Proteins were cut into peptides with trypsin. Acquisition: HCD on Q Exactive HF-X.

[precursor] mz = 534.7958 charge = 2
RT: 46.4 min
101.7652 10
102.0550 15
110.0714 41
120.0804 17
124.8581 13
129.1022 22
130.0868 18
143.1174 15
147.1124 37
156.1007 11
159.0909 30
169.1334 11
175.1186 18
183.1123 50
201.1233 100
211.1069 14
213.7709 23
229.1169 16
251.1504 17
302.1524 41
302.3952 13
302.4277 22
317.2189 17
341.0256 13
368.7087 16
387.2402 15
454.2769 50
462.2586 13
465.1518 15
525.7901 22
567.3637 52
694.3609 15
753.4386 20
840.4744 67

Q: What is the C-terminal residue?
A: Lysine (K).

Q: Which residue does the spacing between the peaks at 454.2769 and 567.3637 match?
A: The peaks are 113.0868 apart, matching leucine or isoleucine (L/I) with residue mass 113.0841.

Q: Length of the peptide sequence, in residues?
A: Number of residues: 9.

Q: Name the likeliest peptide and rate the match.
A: EVSWLHGLK
Conf.: 0.99

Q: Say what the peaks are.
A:
y1	147.1124
y3	317.2189
y4	454.2769
y5	567.3637
y6	753.4386
y7	840.4744
b2	229.1169
y1-H2O	129.1022
y1-NH3	130.0868
y6-NH3++	368.7087
b2-H2O	211.1069
a1	102.0550
a2	201.1233
p-H2O++	525.7901
LH internal	251.1504
Imm-H	110.0714
Imm-W	159.0909

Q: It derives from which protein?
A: Leucine-rich alpha-2-glycoprotein (LRG1, P02750), residues 156 to 164.

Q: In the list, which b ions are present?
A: b2.